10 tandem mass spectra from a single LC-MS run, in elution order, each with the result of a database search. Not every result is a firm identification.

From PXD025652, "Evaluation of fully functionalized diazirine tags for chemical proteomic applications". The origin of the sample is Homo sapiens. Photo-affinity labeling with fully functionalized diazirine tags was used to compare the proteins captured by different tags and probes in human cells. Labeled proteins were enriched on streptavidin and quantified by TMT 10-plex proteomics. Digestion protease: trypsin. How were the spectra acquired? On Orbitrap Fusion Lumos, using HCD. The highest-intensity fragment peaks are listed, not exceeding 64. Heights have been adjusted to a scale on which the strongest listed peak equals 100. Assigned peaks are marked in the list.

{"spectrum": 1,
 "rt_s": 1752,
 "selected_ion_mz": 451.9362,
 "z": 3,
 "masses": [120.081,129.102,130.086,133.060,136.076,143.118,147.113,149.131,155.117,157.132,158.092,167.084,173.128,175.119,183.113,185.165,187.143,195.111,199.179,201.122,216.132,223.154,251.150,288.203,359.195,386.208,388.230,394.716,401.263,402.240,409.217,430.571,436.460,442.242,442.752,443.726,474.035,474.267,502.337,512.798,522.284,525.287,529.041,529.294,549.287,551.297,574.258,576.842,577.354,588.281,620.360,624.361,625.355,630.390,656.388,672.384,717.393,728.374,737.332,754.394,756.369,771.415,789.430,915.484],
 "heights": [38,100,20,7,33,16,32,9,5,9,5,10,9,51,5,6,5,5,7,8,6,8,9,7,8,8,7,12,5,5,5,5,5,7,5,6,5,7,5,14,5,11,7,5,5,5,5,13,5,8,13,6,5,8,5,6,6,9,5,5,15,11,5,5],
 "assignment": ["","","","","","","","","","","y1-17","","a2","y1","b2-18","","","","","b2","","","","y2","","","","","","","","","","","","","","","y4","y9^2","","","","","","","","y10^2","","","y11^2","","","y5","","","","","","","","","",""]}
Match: LSKSGHIQTLLR with an M+1 precursor
Confidence: 99%
Calculated monoisotopic mass: 1351.7936 Da
Bond coverage: 7 of 11
Measured neutral mass: 1352.787 Da (M+1 peak)
Order not shown by the fragments: S4-I7, T9-L10

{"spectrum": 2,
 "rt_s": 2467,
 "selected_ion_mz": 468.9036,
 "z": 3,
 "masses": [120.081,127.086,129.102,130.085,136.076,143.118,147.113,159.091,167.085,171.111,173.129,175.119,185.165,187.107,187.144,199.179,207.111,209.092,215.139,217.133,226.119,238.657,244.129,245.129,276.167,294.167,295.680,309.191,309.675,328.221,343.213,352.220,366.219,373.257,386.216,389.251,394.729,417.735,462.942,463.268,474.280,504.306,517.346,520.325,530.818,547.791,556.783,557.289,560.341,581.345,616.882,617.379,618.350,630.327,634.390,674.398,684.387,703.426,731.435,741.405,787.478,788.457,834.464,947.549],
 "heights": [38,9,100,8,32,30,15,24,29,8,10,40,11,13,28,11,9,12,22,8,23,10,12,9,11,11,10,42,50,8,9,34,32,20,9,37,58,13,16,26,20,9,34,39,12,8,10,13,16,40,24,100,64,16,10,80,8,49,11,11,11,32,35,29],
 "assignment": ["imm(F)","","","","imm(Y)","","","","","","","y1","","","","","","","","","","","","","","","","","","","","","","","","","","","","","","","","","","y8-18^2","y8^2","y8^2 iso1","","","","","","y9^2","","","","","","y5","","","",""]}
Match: GSFEEIYKFQR with an M+1 precursor
Confidence: 50%
Alternatives: VVTATLWGEDADK (10%)
Measured neutral mass: 1403.689 Da (M+1 peak)

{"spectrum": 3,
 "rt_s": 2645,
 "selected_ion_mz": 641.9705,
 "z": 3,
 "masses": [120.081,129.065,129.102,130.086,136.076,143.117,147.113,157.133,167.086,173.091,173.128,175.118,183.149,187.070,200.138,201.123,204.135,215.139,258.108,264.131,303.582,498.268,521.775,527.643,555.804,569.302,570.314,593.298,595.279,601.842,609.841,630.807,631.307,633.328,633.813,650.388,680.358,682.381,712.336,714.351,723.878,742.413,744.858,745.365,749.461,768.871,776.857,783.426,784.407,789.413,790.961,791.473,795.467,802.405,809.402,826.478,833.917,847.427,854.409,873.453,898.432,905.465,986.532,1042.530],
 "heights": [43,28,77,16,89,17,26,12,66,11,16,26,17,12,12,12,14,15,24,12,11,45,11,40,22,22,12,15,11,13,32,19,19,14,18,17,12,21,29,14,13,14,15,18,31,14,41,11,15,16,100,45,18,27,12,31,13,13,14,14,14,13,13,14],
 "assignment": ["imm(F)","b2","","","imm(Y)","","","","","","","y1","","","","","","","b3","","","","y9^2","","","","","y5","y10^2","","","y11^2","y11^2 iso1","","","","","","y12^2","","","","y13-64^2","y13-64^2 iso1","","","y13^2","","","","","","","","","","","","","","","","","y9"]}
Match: GAEIEYAM(ox)AYSKAAFER with an M+1 precursor
Confidence: 99%
Calculated monoisotopic mass: 1921.8880 Da
Bond coverage: 9 of 16
Measured neutral mass: 1922.890 Da (M+1 peak)
Order not shown by the fragments: G1-A2, A9-K12, A13-E16

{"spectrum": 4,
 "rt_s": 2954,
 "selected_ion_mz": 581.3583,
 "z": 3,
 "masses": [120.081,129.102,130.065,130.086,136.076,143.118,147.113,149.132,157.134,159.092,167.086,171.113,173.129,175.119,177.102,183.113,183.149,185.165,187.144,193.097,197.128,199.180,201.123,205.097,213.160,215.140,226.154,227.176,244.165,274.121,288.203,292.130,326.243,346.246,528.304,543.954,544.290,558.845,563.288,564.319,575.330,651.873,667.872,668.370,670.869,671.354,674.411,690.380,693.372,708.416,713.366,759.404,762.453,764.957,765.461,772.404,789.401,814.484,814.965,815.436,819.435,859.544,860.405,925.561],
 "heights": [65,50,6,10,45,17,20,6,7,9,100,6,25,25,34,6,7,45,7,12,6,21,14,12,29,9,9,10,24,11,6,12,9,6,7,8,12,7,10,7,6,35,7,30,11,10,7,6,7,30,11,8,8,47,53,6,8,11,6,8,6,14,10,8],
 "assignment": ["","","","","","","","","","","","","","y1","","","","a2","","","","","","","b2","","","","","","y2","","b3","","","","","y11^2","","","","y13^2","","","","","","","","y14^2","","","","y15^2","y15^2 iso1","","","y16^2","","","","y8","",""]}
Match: LVLLGESAVGKSSLVLR with an M+1 precursor
Confidence: 99%
Calculated monoisotopic mass: 1740.0509 Da
Bond coverage: 8 of 16
Measured neutral mass: 1741.053 Da (M+1 peak)
Order not shown by the fragments: G5-E6, S7-V9, G10-V15

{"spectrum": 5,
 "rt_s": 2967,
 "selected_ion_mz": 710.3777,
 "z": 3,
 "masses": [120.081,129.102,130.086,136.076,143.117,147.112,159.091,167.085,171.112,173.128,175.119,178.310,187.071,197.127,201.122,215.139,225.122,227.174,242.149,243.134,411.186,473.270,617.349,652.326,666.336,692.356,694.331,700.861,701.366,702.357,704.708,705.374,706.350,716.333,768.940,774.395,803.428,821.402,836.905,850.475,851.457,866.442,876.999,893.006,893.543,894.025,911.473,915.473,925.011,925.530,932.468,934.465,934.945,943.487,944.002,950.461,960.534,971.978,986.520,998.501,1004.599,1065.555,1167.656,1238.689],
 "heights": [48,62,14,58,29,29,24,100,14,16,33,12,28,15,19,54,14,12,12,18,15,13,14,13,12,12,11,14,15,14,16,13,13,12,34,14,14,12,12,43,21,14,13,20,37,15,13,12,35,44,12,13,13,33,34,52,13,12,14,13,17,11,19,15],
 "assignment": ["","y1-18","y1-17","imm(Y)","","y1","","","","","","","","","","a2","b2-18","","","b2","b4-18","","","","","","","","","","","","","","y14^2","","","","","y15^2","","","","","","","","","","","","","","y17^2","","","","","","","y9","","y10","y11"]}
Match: ELGEYGLQAYTEVKTVTVK with an M+1 precursor
Confidence: 90%
Calculated monoisotopic mass: 2127.1100 Da
Bond coverage: 7 of 18
Measured neutral mass: 2128.111 Da (M+1 peak)
Order not shown by the fragments: E1-L2, G3-E4, G6-Q8, T11-V18

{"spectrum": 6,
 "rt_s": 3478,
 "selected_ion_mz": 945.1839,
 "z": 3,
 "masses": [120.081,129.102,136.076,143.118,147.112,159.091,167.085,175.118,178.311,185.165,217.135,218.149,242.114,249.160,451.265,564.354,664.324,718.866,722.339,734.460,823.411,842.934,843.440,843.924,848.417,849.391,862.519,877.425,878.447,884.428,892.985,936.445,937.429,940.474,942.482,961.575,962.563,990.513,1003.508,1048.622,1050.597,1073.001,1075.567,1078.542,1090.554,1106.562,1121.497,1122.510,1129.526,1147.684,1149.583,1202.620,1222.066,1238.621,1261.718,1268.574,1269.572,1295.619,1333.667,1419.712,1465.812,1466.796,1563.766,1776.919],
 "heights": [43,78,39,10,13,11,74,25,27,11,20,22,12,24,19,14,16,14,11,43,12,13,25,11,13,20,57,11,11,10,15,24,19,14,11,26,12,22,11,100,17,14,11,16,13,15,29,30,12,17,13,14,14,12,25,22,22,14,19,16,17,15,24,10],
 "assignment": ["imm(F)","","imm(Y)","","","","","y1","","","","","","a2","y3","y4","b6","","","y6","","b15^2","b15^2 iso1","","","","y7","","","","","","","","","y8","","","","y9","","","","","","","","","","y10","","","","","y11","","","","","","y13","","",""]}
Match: IYKSDGIKGLYQGFNVSVQGIIIYR with an M+2 precursor
Confidence: 85%
Alternatives: IYKSDGIKGLYQ(deam)GFNVSVQGIIIYR with an M+1 precursor (5%)
Calculated monoisotopic mass: 2830.5382 Da
Bond coverage: 11 of 24
Measured neutral mass: 2832.530 Da (M+2 peak)
Order not shown by the fragments: I1-G6, I7-Q12, G13-F14, G20-I21, I23-Y24

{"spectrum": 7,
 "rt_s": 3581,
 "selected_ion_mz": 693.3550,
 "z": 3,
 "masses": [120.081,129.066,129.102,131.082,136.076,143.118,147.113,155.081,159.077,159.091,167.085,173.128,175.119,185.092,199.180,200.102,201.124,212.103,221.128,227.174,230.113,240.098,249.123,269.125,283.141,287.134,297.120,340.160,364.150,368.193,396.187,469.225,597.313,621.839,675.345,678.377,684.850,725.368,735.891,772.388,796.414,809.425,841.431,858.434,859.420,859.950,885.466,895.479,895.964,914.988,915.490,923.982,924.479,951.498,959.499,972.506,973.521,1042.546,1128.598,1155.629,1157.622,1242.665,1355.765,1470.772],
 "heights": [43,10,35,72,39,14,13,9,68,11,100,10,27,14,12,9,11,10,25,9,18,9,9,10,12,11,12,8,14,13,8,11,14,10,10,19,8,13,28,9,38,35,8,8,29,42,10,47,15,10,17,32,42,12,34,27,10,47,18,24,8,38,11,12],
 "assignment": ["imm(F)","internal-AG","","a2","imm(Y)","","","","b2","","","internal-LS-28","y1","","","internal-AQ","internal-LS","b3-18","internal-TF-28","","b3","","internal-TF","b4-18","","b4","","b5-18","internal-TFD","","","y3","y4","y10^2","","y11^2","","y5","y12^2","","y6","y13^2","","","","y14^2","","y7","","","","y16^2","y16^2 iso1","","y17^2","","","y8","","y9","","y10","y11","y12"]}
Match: SAAGATFDLSLFVAQKMYR with an M+2 precursor
Confidence: 99%
Calculated monoisotopic mass: 2075.0510 Da
Bond coverage: 16 of 18
Measured neutral mass: 2077.043 Da (M+2 peak)
Order not shown by the fragments: S1-A2, M17-Y18

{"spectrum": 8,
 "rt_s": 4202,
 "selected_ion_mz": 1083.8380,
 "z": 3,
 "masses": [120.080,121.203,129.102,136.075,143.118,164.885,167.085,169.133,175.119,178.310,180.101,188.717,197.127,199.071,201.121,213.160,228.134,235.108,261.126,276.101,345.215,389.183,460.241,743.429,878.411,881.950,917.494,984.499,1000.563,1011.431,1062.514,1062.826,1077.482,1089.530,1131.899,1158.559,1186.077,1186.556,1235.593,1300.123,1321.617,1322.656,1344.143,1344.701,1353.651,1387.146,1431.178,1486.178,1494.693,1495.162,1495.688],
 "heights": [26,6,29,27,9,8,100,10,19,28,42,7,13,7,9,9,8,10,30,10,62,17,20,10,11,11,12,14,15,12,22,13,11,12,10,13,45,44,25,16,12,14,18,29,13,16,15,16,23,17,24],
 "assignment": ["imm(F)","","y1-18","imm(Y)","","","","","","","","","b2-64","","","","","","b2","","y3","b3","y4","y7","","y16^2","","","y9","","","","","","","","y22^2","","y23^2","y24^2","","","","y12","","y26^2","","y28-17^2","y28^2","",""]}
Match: IM(ox)QSSSEVGYDAMAGDFVNMVEKGIIDPTK with an M+1 precursor
Confidence: 90%
Calculated monoisotopic mass: 3247.5087 Da
Bond coverage: 12 of 29
Measured neutral mass: 3248.492 Da (M+1 peak)
Order not shown by the fragments: I1-M2, G9-A14, G15-V18, N19-V21, E22-K23, G24-I26, P28-K30

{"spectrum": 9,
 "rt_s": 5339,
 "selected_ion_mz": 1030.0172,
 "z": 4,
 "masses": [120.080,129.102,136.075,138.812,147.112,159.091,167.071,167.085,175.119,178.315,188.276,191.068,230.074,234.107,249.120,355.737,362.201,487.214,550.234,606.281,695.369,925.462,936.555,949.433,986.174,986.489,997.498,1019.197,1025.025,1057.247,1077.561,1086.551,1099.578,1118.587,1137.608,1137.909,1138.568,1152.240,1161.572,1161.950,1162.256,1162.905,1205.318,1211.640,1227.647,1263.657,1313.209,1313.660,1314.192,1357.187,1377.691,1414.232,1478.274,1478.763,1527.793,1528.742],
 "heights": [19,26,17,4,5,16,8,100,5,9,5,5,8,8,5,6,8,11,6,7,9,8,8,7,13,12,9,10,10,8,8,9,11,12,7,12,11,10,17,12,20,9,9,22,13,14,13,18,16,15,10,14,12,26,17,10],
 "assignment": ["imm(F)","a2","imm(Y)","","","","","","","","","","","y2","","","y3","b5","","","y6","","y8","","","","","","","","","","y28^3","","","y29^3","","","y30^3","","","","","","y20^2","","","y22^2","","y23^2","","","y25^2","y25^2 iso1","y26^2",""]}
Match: GVDNTFADELVELSTALEHQEYITFLEDLKSFVKSQ with an M+1 precursor
Confidence: 90%
Calculated monoisotopic mass: 4115.0263 Da
Bond coverage: 13 of 35
Measured neutral mass: 4116.040 Da (M+1 peak)
Order not shown by the fragments: G1-T5, E9-L10, E12-L13, T15-A16, L17-D28, L29-K30, S31-V33, S35-Q36

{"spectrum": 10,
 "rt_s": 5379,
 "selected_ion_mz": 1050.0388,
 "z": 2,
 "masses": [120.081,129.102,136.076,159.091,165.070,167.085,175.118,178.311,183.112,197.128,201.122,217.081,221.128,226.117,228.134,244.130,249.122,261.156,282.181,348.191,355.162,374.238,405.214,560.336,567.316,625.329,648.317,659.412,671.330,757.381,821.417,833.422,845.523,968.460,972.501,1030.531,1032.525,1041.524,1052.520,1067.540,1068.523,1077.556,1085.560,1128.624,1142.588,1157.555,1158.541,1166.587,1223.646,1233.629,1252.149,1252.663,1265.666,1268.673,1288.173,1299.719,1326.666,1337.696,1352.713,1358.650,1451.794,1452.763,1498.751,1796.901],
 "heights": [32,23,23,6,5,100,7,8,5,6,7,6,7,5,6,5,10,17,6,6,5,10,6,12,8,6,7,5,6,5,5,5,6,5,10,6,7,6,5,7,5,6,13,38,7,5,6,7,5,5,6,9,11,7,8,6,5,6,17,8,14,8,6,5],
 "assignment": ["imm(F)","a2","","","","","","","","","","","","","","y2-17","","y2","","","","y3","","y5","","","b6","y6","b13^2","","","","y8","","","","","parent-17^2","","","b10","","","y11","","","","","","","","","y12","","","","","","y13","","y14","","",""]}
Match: GVFC(cam)AIVSHPADSVVSVLNK
Confidence: 90%
Calculated monoisotopic mass: 2098.0881 Da
Bond coverage: 11 of 19
Measured neutral mass: 2098.063 Da
Order not shown by the fragments: G1-I6, A11-D12, S16-V17, N19-K20